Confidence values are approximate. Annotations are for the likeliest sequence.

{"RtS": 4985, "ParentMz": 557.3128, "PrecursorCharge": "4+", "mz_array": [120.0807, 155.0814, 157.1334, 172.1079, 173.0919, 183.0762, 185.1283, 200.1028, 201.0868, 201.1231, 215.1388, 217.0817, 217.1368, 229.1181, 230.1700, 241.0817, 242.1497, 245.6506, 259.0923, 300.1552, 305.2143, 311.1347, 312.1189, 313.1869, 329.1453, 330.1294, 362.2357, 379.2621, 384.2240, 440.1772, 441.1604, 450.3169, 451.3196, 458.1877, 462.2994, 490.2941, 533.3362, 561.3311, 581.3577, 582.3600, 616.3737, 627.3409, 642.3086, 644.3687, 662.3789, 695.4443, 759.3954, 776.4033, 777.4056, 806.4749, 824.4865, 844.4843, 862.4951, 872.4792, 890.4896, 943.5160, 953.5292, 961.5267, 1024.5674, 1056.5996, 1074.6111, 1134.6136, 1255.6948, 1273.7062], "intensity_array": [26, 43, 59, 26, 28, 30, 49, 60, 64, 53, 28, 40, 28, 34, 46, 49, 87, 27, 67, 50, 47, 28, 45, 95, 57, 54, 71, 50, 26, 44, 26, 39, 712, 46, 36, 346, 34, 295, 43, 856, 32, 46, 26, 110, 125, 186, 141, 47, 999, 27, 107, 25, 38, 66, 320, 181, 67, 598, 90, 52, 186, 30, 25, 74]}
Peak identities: [(451.32, "y1"), (582.36, "y2"), (695.44, "y3"), (824.49, "y4"), (953.53, "y5"), (1024.57, "y6"), (362.24, "b1"), (490.29, "b2"), (561.33, "b3"), (662.38, "b4"), (777.41, "b5"), (890.49, "b6"), (961.53, "b7"), (1074.61, "b8"), (1273.71, "b10"), (806.47, "y4-H2O"), (1134.61, "y7-H2O"), (644.37, "b4-H2O"), (759.40, "b5-H2O"), (872.48, "b6-H2O"), (943.52, "b7-H2O"), (1056.60, "b8-H2O"), (1255.69, "b10-H2O"), (462.30, "a2"), (533.34, "a3"), (862.50, "a6"), (155.08, "int. AT-H2O"), (157.13, "int. IA-CO"), (172.11, "int. QA-CO"), (173.09, "int. AT"), (183.08, "int. AE-H2O"), (185.13, "int. IA"), (200.10, "int. QA"), (201.09, "int. AE"), (201.12, "int. DI-CO"), (217.08, "int. TD"), (229.12, "int. DI"), (241.08, "int. EE-H2O"), (242.15, "int. IQ"), (259.09, "int. EE"), (300.16, "int. DIA"), (311.13, "int. QAE-H2O"), (312.12, "int. AEE-H2O"), (313.19, "int. AIQ"), (329.15, "int. QAE"), (330.13, "int. AEE"), (384.22, "int. AIQA"), (458.19, "int. QAEE"), (305.21, "cleaved tag")]
Suggested sequence: (tmtpro)-GQATDIAIQAEEIMK(tmtpro), almost certain
Mods: a TMTpro tag on the N-terminus and a TMTpro tag on K15; Chemical formula: C84[13C]14H166N20[15N]4O31S; Calculated mass: 2225.2223 Da; Mass error: -0.1 ppm; Bonds covered: 14 of 14; Source protein: ATP-dependent Clp protease proteolytic subunit (Clpp, A6KQT9); Protein's organism: Rattus norvegicus; Precursor neutral mass: 2225.222 Da; Residues the ladder does not order: none

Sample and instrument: Species: Rattus norvegicus. Recorded for this sample: material: hippocampus; time: young adult (8 weeks old at start); tmt mix: ethanol gavage and water gavage rats; fraction: 19. Proteins were proteolysed with trypsin. What were the spectra measured on? Q Exactive HF.